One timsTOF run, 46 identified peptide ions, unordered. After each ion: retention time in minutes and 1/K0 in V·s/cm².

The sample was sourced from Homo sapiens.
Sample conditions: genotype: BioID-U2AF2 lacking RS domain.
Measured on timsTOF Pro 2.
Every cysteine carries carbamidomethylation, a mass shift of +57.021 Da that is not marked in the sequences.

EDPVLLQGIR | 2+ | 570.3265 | 65.5 min | 0.929
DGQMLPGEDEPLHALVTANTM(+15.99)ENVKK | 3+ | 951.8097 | 70.7 min | 1.162
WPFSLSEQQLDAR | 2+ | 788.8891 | 78.7 min | 1.077
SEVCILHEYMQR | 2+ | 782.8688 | 58.6 min | 1.099
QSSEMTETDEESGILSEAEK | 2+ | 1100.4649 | 61.6 min | 1.212
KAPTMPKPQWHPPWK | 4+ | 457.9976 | 54.6 min | 0.829
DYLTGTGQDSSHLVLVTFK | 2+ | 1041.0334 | 79.3 min | 1.335
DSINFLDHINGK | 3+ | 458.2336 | 65.3 min | 0.793
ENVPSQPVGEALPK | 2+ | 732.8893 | 53.9 min | 1.051
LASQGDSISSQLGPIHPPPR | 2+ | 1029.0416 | 58.9 min | 1.277
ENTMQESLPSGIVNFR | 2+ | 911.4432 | 76.9 min | 1.132
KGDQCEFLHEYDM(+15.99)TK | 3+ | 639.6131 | 43.8 min | 0.941
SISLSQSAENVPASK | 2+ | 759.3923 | 49.7 min | 1.037
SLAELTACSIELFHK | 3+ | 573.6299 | 82.1 min | 0.907
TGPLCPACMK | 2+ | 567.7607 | 43.4 min | 0.895
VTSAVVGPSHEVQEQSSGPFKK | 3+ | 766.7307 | 44.0 min | 1.025
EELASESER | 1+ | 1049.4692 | 47.0 min | 1.274
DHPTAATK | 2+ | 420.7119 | 9.6 min | 0.778
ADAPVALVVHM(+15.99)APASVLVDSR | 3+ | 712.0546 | 76.7 min | 0.933
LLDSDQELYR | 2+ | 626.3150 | 55.9 min | 0.992
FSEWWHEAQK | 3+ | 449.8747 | 53.8 min | 0.783
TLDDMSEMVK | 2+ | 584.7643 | 58.1 min | 0.913
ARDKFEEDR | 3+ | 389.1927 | 34.3 min | 0.753
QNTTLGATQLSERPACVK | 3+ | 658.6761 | 47.3 min | 0.974
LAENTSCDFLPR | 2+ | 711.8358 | 59.0 min | 1.012
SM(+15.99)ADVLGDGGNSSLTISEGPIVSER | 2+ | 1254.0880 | 75.3 min | 1.313
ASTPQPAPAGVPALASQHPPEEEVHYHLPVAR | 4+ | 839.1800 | 65.8 min | 1.119
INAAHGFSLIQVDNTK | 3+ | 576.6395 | 61.8 min | 0.840
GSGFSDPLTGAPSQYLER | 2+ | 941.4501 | 58.7 min | 1.136
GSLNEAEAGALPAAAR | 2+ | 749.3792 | 54.4 min | 1.037
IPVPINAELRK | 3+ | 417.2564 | 55.6 min | 0.770
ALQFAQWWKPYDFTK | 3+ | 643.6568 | 87.7 min | 0.916
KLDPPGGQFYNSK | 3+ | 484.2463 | 45.8 min | 0.793
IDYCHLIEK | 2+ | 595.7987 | 55.1 min | 0.952
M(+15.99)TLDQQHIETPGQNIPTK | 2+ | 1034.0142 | 50.0 min | 1.228
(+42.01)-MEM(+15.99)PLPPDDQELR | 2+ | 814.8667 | 70.8 min | 1.080
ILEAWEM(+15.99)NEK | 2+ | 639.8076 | 54.3 min | 0.966
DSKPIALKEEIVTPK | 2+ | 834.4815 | 52.8 min | 1.155
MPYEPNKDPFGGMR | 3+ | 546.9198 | 58.0 min | 0.885
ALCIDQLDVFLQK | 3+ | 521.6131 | 92.1 min | 0.825
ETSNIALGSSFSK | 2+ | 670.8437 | 54.5 min | 0.976
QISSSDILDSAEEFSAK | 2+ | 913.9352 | 77.3 min | 1.138
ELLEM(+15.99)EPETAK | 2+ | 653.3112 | 45.1 min | 0.987
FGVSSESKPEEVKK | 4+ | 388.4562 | 28.7 min | 0.740
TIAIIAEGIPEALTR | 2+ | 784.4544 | 87.4 min | 1.069
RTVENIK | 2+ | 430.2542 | 42.3 min | 0.845